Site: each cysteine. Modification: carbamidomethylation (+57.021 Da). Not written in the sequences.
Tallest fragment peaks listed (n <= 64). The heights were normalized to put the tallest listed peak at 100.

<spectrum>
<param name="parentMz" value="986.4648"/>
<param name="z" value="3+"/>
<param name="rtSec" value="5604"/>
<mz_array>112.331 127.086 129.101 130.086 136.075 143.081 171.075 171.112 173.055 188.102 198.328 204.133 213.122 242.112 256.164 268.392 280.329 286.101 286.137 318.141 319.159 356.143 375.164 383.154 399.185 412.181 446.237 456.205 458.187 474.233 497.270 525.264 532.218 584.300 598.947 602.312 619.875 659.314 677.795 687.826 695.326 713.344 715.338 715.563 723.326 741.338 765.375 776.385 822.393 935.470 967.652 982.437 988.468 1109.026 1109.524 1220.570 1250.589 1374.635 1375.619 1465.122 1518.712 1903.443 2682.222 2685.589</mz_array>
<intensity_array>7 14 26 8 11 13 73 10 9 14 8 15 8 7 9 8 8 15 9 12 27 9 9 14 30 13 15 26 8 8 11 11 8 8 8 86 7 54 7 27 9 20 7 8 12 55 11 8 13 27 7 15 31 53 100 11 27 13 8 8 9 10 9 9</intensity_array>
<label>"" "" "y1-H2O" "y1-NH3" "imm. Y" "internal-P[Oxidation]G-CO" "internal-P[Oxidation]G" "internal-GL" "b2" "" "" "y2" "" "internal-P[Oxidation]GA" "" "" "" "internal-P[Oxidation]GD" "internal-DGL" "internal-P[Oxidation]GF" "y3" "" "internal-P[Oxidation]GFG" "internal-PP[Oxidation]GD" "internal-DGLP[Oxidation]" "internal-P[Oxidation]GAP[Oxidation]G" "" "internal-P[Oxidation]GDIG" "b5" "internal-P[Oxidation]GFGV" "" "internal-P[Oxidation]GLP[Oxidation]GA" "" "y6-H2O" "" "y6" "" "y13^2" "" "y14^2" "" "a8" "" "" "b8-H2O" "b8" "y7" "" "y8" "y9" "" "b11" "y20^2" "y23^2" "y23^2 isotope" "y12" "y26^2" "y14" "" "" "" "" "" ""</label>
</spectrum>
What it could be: {"GDDGLP[Oxidation]GLP[Oxidation]GAP[Oxidation]GFGVQGPP[Oxidation]GDIGYP[Oxidation]GIDGK": "40%"}
Observed mass: 2956.373 Da

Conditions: The sample analysed here came from Brugia malayi. Sample conditions: material: whole worms; time: adult female; treatment: PNGase F deglycosylation in 18O water; extract: total tryptic peptides (no enrichment). The digesting enzyme was trypsin. MS instrument: Q Exactive | fragmentation: HCD.